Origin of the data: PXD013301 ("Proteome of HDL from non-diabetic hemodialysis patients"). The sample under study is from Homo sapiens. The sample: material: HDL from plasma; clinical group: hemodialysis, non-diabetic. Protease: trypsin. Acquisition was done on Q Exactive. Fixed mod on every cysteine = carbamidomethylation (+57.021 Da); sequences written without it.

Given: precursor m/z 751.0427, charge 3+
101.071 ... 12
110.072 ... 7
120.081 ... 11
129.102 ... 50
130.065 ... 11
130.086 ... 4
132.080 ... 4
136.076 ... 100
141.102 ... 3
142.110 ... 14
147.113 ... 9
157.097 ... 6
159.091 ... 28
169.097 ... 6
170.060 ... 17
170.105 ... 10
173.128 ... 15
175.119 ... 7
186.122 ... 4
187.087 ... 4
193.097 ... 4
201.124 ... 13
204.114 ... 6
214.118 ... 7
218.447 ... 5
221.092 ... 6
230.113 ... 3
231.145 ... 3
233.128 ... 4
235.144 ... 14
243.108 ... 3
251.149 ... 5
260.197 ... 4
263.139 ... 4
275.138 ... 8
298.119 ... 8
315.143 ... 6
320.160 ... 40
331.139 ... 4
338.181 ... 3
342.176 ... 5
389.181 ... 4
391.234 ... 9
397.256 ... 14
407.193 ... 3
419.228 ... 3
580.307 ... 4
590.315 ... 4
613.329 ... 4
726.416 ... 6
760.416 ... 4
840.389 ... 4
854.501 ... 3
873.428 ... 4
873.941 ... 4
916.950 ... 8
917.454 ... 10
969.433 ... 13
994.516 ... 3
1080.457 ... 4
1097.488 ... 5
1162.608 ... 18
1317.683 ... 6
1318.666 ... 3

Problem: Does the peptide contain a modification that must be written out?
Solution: No, nothing to report.

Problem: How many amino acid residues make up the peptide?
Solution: Length: 20 residues.

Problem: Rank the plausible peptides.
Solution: VGYVSGWGQSDNFKLTDHLK
ID confidence: 0.99

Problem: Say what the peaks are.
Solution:
mz,ion
101.071,immonium Q
110.072,immonium H
120.081,immonium F
129.102,a2
130.086,y1-NH3
136.076,immonium Y
147.113,y1
157.097,b2
159.091,immonium W
193.097,int. GY-CO
221.092,int. GY
235.144,int. YV-CO
251.149,int. HL
260.197,y2
263.139,int. YV
320.160,b3
331.139,int. SGW
391.234,a4
397.256,y3
407.193,int. GYVS
419.228,b4
613.329,y5
726.416,y6
854.501,y7
873.428,y15^2+
916.950,y16^2+
917.454,y16^2+ M+1
1317.683,y11

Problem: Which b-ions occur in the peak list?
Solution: b2, b3 and b4.